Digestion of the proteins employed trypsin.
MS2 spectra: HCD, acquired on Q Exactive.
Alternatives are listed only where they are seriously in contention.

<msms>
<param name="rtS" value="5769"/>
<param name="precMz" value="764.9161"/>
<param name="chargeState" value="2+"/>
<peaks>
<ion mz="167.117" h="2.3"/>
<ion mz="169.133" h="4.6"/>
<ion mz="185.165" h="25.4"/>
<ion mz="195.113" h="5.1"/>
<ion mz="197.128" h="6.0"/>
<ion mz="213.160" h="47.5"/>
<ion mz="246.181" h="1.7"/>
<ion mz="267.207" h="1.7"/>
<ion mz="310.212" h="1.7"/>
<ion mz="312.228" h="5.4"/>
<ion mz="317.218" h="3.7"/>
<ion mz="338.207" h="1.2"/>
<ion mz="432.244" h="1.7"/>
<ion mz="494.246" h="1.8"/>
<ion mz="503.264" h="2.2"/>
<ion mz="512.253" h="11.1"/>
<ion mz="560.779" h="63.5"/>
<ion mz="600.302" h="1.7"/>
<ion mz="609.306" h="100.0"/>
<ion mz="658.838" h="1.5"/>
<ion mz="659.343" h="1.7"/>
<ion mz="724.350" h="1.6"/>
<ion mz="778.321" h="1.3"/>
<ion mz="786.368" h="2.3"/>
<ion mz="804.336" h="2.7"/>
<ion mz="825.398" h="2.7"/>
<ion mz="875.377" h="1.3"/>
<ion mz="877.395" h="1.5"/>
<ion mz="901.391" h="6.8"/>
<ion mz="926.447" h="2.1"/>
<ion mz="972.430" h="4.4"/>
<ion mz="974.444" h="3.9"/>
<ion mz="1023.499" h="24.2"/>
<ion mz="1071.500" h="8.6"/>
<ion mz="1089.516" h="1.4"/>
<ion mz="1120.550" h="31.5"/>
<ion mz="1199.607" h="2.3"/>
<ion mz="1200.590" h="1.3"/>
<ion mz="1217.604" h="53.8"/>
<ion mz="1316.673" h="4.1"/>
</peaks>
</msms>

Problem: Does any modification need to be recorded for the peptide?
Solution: No, none to report.

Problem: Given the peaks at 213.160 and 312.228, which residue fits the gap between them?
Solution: The match is valine (V): gap 99.068, residue mass 99.068.

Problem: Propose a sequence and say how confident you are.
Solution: {"VIVPPPTTYEDAVK": "firm, 99%"}

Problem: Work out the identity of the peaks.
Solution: 609.306 y11++, 560.779 y10++, 1217.604 y11, 213.160 b2, 1120.550 y10, 185.165 a2, 1023.499 y9, 512.253 y9++, 197.128 int. VP, 312.228 b3, 195.113 int. PP, 169.133 int. VP-CO, 1316.673 y12, 317.218 y3, 825.398 y7, 167.117 int. PP-CO, 926.447 y8, 600.302 y11-H2O++, 659.343 y12++ isotope, 432.244 y4, 246.181 y2, 310.212 int. IVP, 724.350 y6, 658.838 y12++

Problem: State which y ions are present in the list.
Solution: y2, y3, y4, y6, y7, y8, y9, y10, y11 and y12.

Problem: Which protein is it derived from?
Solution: Peroxiredoxin (aq_858, O67024), residues 191 to 204.